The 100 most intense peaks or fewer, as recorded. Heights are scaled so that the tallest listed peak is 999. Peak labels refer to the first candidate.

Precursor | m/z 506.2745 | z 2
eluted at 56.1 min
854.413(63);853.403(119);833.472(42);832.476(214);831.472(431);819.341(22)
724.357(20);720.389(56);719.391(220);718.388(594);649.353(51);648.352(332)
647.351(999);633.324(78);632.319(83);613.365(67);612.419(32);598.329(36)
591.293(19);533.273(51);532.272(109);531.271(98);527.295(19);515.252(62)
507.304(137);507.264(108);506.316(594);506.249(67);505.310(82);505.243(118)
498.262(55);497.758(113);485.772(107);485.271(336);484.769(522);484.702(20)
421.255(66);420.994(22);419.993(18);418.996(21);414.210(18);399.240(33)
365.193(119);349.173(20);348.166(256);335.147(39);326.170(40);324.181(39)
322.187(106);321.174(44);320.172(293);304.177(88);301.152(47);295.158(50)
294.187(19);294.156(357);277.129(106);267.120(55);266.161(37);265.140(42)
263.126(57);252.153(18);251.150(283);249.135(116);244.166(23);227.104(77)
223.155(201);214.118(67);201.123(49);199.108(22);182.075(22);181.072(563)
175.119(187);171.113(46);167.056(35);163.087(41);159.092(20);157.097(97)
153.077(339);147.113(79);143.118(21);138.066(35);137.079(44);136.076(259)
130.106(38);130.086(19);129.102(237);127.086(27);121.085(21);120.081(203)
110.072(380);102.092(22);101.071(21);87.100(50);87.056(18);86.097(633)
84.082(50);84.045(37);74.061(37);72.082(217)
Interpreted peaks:
175.119: y1
322.187: y2
421.255: y3
647.351: y5
324.181: y5++
718.388: y6
831.472: y7
181.072: b1
294.156: b2
365.193: b3
591.293: b5
304.177: y2-H2O
153.077: a1
266.161: a2
497.758: parent-NH3++
199.108: internal PE-CO
227.104: internal PE
326.170: internal PEV
72.082: Imm-V
84.045: Imm-E-H2O
86.097: Imm-L/I
110.072: Imm-H
120.081: Imm-F
87.100: Imm-L/I M+1
121.085: Imm-F M+1
182.075: b1 M+1
295.158: b2 M+1
498.262: parent-NH3++ M+1
648.352: y5 M+1
649.353: y5 M+2
719.391: y6 M+1
720.389: y6 M+2
832.476: y7 M+1
833.472: y7 M+2
Peptide call: (+43.01)-HLAPEVFR
Match confidence: 0.95
Runners-up: nothing close
Error: +4.6 ppm; Explained intensity: 53%; Bonds covered: 6 of 7; Protein: Actin-binding LIM protein 1 (ABLIM1, O14639)

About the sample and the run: Sample source (organism): Homo sapiens. Sample conditions: strain: U2OS; treatment: untreated; time: 0 h; extract: His10-SUMO-2 conjugate purification (denaturing). Digestion of the proteins employed trypsin. Fragmentation technique: HCD.